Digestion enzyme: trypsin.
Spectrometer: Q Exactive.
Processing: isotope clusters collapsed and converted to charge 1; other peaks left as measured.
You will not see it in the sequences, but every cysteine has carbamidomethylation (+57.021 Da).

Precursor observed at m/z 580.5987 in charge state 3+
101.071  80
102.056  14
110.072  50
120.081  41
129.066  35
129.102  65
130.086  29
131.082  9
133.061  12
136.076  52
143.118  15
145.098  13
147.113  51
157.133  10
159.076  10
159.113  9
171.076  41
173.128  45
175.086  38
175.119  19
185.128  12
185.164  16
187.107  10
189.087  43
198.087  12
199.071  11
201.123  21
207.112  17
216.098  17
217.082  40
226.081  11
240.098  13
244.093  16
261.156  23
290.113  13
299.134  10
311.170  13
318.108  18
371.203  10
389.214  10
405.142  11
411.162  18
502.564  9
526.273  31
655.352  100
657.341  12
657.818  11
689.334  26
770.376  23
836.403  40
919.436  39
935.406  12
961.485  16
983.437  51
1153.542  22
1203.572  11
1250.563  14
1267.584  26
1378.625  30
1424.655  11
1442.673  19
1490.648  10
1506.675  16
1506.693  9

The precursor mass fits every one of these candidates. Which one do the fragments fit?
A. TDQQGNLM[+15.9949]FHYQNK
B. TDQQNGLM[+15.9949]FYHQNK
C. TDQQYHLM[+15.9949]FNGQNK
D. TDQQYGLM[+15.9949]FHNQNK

B, peptide TDQQNGLM[+15.9949]FYHQNK. Match counts for b and y ions: 9 for A, 11 for B, 6 for C and 6 for D.

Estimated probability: 99%
Fragment annotation: 101.071 -> imm Q, 129.102 -> y1-H2O+, 136.076 -> imm Y, 147.113 -> y1+, 983.437 -> y7+, 110.072 -> imm H, 189.087 -> a2+, 120.081 -> imm F, 836.403 -> y6+, 217.082 -> b2+, 919.436 -> y7-CH4SO+, 526.273 -> y4+, 1378.625 -> y11-NH3+, 130.086 -> y1-NH3+, 689.334 -> y5+, 1267.584 -> y10+, 261.156 -> y2+, 1153.542 -> y9+, 1506.675 -> y12-NH3+, 1250.563 -> y10-NH3+, 199.071 -> b2-H2O+, 389.214 -> y3+, 371.203 -> y3-H2O+, 131.082 -> y2++